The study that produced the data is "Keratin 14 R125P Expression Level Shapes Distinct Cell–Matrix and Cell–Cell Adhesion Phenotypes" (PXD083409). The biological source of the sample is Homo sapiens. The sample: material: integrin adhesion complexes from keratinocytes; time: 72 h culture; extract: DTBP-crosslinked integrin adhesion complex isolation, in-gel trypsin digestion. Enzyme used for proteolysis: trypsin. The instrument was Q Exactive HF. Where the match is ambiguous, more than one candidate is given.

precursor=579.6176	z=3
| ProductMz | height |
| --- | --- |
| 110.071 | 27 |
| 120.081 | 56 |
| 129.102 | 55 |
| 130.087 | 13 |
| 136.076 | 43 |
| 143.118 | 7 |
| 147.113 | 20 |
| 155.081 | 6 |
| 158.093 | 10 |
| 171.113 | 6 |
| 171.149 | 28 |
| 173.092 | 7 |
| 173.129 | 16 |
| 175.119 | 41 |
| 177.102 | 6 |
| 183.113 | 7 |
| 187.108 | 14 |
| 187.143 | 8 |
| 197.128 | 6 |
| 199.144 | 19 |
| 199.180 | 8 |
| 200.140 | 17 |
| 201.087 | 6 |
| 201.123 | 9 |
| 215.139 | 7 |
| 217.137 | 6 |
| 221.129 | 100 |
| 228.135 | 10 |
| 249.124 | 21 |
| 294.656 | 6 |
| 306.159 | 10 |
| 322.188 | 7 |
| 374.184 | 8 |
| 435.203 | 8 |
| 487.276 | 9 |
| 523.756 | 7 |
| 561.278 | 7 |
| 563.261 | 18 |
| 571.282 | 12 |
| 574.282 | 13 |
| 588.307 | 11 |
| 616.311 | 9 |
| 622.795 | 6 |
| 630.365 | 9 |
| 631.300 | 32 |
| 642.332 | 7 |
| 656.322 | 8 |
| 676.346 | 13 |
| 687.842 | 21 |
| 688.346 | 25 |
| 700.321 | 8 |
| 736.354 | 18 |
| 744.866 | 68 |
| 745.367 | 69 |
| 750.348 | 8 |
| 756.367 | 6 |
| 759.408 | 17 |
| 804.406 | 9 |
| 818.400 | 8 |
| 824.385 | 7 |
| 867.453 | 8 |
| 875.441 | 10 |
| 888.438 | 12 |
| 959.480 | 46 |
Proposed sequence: TFNLNTTEVEPC[Carbamidomethyl]RR, 99%
Mods: carbamidomethylation on C12
Chemical formula: C72H117N23O25S
Monoisotopic mass: 1735.8312 Da
Precursor mass error: -0.1 ppm
Cleavages seen: 8 of 13
Source protein: Laminin subunit alpha-3 (LAMA3, Q16787)
Organism: Homo sapiens
Matched peaks: 221.129 a2, 745.367 y12++ isotope, 744.866 y12++, 120.081 immonium F, 175.119 y1, 631.300 y10++, 688.346 y11++ isotope, 687.842 y11++, 249.124 b2, 736.354 y12-NH3++, 574.282 y9++, 571.282 y4-NH3, 588.307 y4, 158.093 y1-NH3, 818.400 y13++, 700.321 y5-NH3, 523.756 y8++, 622.795 y10-NH3++, 294.656 y4++